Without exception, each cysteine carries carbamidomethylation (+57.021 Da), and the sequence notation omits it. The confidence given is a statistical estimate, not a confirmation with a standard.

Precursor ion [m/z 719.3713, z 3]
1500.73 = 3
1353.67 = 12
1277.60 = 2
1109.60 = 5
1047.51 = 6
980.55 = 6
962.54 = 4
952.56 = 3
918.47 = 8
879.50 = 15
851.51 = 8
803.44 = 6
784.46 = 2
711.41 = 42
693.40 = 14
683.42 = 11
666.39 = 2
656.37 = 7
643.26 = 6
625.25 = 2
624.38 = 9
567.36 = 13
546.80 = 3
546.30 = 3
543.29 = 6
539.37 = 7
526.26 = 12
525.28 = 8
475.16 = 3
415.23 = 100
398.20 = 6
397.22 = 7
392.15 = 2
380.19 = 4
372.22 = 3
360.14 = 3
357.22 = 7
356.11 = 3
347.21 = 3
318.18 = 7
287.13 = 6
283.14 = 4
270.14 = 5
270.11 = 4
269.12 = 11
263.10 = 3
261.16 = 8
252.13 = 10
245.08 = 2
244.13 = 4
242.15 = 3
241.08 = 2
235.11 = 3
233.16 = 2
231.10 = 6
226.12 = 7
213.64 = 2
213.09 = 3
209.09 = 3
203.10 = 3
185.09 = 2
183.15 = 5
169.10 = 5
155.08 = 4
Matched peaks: PG internal at 155.08; PA internal at 169.10; SP internal at 185.09; TE-CO internal at 203.10; TE-H2O internal at 213.09; QP internal at 226.12; TE internal at 231.10; DF-CO internal at 235.11; LQ internal at 242.15; y2-NH3 at 244.13; ED internal at 245.08; PAT-H2O internal at 252.13; y2 at 261.16; DF internal at 263.10; PGN internal at 269.12; PAT internal at 270.14; QPG internal at 283.14; y3 at 318.18; b7-H2O++ at 347.21; b3 at 357.22; TEE internal at 360.14; EDF internal at 392.15; y4-H2O at 397.22; y4-NH3 at 398.20; y4 at 415.23; TEED internal at 475.16; y5-NH3 at 526.26; a5 at 539.37; y5 at 543.29; b11-H2O++ at 546.30; b11-H2O++ isotope at 546.80; b5 at 567.36; b6 at 624.38; PATEED internal at 643.26; y6 at 656.37; a7 at 683.42; b7-H2O at 693.40; b7 at 711.41; y7 at 803.44; a9 at 851.51; b9 at 879.50; y8 at 918.47; a10 at 952.56; b10-H2O at 962.54; b10 at 980.55; y9 at 1047.51; b11 at 1109.60; y11 at 1277.60; b13 at 1353.67; b14 at 1500.73
Best hit: RISPIGSPATEEDFLQPGNK
Conf.: confident
Formula: C94H150N26O32; Calculated mass: 2155.0909 Da; Error: +0.5 ppm; Matched intensity: 90%; Cleavages seen: 14 of 19; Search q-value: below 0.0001; Species: Aliivibrio salmonicida; Measured neutral mass: 2155.092 Da

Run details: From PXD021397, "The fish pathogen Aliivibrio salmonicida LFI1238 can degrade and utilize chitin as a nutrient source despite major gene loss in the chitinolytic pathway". Species sampled: Aliivibrio salmonicida LFI1238. Protease for the digest: trypsin. Mass spectrometer Q Exactive, fragmentation HCD.